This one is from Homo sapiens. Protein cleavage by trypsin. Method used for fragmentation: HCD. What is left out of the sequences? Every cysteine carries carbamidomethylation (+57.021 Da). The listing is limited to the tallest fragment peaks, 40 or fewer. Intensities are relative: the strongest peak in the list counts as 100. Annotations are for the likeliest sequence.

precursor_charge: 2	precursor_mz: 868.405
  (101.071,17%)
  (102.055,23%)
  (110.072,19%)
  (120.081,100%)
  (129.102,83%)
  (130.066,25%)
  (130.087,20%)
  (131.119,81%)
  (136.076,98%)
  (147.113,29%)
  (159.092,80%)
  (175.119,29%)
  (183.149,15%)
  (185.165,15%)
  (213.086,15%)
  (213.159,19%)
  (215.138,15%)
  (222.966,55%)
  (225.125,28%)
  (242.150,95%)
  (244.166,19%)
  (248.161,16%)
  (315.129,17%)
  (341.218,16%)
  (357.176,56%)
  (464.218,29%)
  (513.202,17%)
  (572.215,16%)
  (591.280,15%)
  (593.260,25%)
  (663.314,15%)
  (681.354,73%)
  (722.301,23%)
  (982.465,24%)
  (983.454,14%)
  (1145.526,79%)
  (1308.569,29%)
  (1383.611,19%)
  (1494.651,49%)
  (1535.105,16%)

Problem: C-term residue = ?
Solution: It is lysine (K).

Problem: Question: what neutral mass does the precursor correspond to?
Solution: 1734.795 Da, obtained as 2 × (m/z − 1.00728).

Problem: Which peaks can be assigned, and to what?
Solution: {"147.11": "y1", "464.22": "y4", "593.26": "y5", "722.30": "y6", "982.47": "y8", "1145.53": "y9", "1308.57": "y10", "1494.65": "y12", "242.15": "b2", "357.18": "b3", "591.28": "b5", "129.10": "y1-H2O", "130.09": "y1-NH3", "225.13": "b2-NH3", "315.13": "internal QDA", "513.20": "internal DAYY", "101.07": "immonium Q", "102.06": "immonium E", "120.08": "immonium F", "136.08": "immonium Y"}

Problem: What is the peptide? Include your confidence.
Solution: {"LQDAYYIFQ[+0.9840]EMADK": "90%"}

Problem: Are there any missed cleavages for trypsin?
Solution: Zero missed sites.

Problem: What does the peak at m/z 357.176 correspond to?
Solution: m/z 357.176 is identified as b3, representing the first 3 residues (LQD), charge 1+.

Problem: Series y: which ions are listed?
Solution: y1, y4, y5, y6, y8, y9, y10 and y12.

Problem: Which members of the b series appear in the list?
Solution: b2, b3 and b5.